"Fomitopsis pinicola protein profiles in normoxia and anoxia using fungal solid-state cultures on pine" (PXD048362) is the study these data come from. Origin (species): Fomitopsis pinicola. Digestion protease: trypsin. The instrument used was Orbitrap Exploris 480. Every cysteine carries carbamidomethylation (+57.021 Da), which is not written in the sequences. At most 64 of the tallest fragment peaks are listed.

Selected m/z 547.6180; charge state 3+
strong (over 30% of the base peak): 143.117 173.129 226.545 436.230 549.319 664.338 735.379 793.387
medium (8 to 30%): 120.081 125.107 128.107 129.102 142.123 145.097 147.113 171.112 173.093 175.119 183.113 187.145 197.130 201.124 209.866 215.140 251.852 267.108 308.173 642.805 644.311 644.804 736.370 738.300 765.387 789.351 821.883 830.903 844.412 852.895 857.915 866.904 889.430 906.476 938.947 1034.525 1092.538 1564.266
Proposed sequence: GLGLHEGEIADIFNR (very high, 99%)
Mods: none
Elemental formula: C72H113N21O23
Calculated mass: 1639.8318 Da
Mass error: +0.2 ppm
Explained intensity: 46%
Bond coverage: 8 of 14
From protein: 6-phosphogluconate dehydrogenase, decarboxylating (FOMPIDRAFT_1021897, S8G1G7)
Position in protein: 209-223
Measured neutral mass: 1639.832 Da
Stretches of unproven order: G1-L2, G3-E6, A10-D11, F13-N14
Marked peaks: 120.081 = imm F; 143.117 = a2; 171.112 = b2; 175.119 = y1; 267.108 = int. HE; 308.173 = int. GLH; 436.230 = y3; 549.319 = y4; 664.338 = b7; 735.379 = y6; 765.387 = a8; 793.387 = b8; 906.476 = b9; 1034.525 = y9; 1092.538 = b11